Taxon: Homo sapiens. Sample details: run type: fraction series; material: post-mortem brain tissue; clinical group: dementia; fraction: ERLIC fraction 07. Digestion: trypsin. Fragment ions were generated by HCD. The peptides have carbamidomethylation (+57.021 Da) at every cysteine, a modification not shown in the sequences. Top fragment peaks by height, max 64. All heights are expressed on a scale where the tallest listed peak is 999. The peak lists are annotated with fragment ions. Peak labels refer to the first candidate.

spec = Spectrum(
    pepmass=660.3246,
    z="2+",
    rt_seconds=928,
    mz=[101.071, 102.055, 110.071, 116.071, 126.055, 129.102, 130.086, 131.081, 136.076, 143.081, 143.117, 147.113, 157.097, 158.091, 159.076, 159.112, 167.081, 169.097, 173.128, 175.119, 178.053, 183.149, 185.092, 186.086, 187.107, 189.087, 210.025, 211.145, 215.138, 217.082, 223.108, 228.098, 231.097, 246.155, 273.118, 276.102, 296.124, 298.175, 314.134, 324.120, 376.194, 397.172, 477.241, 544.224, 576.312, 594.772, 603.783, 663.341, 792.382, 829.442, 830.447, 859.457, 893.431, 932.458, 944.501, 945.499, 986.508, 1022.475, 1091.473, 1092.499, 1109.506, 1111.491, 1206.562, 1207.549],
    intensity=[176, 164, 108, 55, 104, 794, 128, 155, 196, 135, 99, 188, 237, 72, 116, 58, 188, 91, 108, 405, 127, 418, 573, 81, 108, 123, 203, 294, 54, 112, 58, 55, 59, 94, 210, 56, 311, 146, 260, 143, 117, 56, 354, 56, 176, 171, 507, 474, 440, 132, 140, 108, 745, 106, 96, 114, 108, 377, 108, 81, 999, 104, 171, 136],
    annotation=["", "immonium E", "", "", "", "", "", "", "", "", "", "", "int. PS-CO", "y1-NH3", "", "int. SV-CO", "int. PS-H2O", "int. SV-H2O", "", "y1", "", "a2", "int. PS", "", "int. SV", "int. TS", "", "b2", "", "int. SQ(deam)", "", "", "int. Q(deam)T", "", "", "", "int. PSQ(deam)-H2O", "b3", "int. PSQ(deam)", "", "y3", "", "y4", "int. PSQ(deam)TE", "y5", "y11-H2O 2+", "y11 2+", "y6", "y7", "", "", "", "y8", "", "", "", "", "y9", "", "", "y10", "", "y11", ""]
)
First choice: LPSQ(deam)TESVTSNR [near certain]
Formula: C53H90N16O23; Calculated monoisotopic mass: 1318.6365 Da; Mass error: -1.4 ppm; From protein: AP2-associated protein kinase 1 (AAK1, Q2M2I8); Protein positions: 844-855; Residues whose order the peaks leave open: S10-N11